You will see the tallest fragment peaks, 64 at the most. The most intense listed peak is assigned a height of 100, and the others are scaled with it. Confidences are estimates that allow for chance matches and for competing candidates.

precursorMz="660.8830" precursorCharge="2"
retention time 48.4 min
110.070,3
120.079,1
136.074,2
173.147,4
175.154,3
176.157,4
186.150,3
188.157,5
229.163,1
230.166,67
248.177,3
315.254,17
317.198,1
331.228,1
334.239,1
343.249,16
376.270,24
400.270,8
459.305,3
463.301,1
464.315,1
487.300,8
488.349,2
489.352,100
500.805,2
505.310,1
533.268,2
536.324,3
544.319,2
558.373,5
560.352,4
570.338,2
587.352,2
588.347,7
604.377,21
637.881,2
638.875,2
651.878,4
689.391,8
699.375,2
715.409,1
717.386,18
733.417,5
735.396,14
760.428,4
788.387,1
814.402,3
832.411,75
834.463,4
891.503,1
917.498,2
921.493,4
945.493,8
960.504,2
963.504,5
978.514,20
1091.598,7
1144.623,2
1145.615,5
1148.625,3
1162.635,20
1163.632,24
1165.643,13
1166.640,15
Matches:
* [+229.1629]-IGSTEN[+0.9840]LK[+229.1629] (very high, 99%)
Theoretical neutral mass: 1319.7702 Da; Share of listed intensity explained: 72%; Backbone bonds with an ion: 7 of 7; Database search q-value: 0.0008; From protein: Microtubule-associated protein tau (Mapt, P10637); Position in protein: 552-559; Taxon: Mus musculus; Observed mass: 1319.751 Da; Residues the ladder does not order: none
Identified fragments: y1 376.270, y2 489.352, y3 604.377, y4 733.417, y5 834.463, y6 921.493, y7 978.514, b1 343.249, b2 400.270, b3 487.300, b4 588.347, b5 717.386, b6 832.411, b7 945.493, y3-NH3 587.352, y4-H2O 715.409, y7-H2O 960.504, b4-H2O 570.338, b5-H2O 699.375, b6-H2O 814.402, a1 315.254, a3 459.305, a4 560.352, a5 689.391, a7 917.498, prec-H2O 2+ 651.878, tag ion 230.166

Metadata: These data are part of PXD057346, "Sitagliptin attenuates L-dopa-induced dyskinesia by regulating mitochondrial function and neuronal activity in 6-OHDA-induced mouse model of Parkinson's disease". Sample organism: Mus musculus. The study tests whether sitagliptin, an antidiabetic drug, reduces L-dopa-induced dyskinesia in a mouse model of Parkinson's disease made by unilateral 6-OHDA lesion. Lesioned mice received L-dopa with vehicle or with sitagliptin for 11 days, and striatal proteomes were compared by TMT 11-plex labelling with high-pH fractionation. The sample was digested using trypsin. Measured on Orbitrap Exploris 240 (HCD).